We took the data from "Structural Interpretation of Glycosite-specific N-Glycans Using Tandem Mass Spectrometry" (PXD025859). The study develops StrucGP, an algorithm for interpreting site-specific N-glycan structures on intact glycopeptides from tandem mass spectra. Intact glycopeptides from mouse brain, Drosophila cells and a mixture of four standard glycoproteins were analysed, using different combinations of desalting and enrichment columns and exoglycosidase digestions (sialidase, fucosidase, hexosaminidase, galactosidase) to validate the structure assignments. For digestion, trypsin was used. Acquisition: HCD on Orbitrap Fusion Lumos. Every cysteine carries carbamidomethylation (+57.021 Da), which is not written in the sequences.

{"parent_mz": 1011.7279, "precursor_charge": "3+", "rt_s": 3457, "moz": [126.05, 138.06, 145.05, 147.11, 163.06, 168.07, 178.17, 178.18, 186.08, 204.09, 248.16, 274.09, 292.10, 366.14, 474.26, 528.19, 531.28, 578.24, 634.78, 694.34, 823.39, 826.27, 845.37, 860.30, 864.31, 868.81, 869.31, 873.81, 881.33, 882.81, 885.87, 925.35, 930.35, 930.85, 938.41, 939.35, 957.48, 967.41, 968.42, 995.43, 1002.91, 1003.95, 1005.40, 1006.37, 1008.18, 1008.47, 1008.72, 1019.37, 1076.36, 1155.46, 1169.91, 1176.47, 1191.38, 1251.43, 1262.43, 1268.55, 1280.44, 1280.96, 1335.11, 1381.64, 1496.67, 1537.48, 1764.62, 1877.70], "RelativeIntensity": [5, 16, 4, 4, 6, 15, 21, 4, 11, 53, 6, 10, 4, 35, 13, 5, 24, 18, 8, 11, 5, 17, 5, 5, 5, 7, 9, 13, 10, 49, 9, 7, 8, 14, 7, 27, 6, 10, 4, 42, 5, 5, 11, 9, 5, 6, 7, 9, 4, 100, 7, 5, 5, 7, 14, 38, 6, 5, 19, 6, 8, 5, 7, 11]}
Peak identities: 147.11 y1, 248.16 y2, 474.26 y4, 531.28 y5, 694.34 y6, 823.39 y7, 938.41 y8, 995.43 y9, 1155.46 y10, 578.24 y10^2+, 1268.55 y11, 634.78 y11^2+, 1381.64 y12, 885.87 y15^2+, 1076.36 b10, 1262.43 b12, 1537.48 b14, 826.27 b15^2+, 1764.62 b16, 882.81 b16^2+, 1877.70 b17, 939.35 b17^2+, 1019.37 b18^2+, 1169.91 b21^2+, 1251.43 b22^2+, 873.81 b16-H2O^2+, 930.35 b17-H2O^2+, 930.85 b17-NH3^2+
Sequence: DKEDDGGEDDDAN[+0.9840]CNLICGDEYGPETK at M+1
ID confidence: 50%
Other contenders: DKEDDGGEDDDANCN[+0.9840]LICGDEYGPETK at M+1 - 40%
Protein match: ATP-dependent RNA helicase A (Dhx9, O70133); Neutral mass: 3032.162 Da (M+1 peak)